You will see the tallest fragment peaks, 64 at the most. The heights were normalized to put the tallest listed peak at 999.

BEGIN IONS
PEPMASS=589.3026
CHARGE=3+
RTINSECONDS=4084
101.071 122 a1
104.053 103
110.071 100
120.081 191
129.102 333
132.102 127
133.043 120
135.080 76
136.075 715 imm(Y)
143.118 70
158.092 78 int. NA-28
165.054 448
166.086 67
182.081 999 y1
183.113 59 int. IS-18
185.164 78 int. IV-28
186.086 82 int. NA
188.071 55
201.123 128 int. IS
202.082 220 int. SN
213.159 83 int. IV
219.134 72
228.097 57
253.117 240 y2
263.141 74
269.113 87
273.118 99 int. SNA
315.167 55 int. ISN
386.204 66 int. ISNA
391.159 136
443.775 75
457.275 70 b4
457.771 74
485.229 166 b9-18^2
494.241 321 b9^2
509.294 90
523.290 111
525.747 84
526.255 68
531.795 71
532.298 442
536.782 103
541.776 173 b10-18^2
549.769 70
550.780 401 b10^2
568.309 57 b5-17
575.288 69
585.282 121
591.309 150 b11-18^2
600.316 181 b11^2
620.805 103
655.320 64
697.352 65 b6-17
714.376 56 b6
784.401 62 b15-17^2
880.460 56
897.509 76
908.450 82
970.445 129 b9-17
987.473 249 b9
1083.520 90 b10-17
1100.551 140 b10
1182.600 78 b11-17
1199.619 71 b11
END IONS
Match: QTKVQETGDIVISNAY
ID confidence: 90%
Next best: none found
Modified residues: none | Molecular formula: C76H124N20O28 | Mass error: -1.9 ppm | Matched intensity: 59% | Bonds covered: 7 of 15 | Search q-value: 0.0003 | From protein: Peroxisomal multifunctional enzyme type 2 (HSD17B4, P51659) | Taxon: Homo sapiens | Observed mass: 1764.886 Da | Stretches of unproven order: Q1-V4, Q5-E6, T7-D9, I12-N14

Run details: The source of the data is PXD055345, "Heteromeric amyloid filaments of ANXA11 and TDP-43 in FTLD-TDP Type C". This one is from Homo sapiens. The sample: material: prefrontal cortex, sarkosyl-insoluble filament extract; clinical group: FTLD-TDP type C; extract: sarkosyl-insoluble, chymotrypsin digest; fraction: 2. Protein cleavage by chymotrypsin. Setup: Q Exactive Plus, HCD.